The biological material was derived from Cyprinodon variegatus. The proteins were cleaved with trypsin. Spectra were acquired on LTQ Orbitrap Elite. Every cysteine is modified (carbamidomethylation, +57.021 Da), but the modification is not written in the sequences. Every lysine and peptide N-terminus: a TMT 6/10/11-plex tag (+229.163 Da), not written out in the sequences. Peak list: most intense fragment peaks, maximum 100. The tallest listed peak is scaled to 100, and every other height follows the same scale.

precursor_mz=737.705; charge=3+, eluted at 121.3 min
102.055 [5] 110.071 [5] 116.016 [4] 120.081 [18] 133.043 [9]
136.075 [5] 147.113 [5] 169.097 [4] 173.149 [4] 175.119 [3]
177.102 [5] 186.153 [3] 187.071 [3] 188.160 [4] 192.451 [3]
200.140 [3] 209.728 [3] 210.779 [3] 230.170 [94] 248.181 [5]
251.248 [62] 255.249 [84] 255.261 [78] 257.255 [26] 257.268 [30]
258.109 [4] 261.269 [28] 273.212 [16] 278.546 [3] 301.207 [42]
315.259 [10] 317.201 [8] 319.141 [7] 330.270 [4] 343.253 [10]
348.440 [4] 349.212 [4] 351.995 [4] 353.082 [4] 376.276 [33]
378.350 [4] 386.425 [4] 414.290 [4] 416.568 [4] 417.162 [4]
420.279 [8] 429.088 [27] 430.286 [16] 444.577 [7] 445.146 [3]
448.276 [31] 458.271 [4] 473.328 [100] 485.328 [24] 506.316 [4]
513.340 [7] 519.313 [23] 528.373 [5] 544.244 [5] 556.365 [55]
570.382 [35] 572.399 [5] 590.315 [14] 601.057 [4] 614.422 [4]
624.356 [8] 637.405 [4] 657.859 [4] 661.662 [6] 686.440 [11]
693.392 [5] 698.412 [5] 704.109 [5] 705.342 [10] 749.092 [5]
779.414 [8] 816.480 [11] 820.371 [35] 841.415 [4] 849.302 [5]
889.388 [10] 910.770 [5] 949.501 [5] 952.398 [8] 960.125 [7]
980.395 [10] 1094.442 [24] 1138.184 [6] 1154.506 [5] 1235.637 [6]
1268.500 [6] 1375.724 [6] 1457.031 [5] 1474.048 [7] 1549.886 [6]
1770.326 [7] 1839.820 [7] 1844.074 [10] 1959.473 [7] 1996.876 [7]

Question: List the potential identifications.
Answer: SLCDDCNINGFNVPK - high

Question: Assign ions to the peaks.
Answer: y1 (376.276), y2 (473.328), y3 (572.399), y4 (686.440), b1 (317.201), b2 (430.286), b3 (590.315), b4 (705.342), b5 (820.371), b6 (980.395), b7 (1094.442), y5-NH3 (816.480), a6 (952.398), NGF internal (319.141), immonium F (120.081), immonium C(cam) (133.043), cleaved tag (230.170)

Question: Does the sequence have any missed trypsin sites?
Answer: No missed cleavages.

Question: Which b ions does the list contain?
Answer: b1, b2, b3, b4, b5, b6 and b7.

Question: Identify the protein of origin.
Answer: Cytochrome P450 4V2 (A0A3Q2E6G6), residues 390 to 404.